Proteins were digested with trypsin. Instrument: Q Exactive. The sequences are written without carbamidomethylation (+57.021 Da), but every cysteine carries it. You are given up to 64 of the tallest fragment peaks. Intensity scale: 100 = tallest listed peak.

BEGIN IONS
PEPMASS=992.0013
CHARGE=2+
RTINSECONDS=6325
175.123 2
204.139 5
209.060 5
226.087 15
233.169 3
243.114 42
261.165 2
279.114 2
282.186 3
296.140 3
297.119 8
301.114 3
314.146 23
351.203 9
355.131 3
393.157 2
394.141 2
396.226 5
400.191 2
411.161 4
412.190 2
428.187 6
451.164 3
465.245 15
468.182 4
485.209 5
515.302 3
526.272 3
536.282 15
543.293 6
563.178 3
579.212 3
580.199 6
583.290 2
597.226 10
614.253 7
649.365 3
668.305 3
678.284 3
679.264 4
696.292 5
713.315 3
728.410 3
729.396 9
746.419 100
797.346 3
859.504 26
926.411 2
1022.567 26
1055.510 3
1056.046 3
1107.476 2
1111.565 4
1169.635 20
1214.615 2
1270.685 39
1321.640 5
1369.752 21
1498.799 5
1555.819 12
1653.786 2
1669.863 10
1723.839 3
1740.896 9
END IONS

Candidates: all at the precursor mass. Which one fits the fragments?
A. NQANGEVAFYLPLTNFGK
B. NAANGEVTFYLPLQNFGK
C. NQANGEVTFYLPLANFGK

The peptide is NQANGEVTFYLPLANFGK (C).

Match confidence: 99%
Assigned peaks: y7 746.419, y11 1270.685, y9 1022.567, y8 859.504, b3 314.146, y12 1369.752, y10 1169.635, y5 536.282, y4 465.245, y14 1555.819, y15 1669.863, b6-NH3 597.226, y16 1740.896, y7-NH3 729.396, y3 351.203, b3-NH3 297.119, b6 614.253, b4 428.187, int(PLANF) 543.293, b7-NH3 696.292, int(PLAN) 396.226, b5 485.209, y13 1498.799, b5-NH3 468.182, b4-NH3 411.161, b7 713.315, int(NGE) 301.114, b8-NH3 797.346, y6 649.365, int(TFY) 412.190, b10-NH3 1107.476, a4 400.191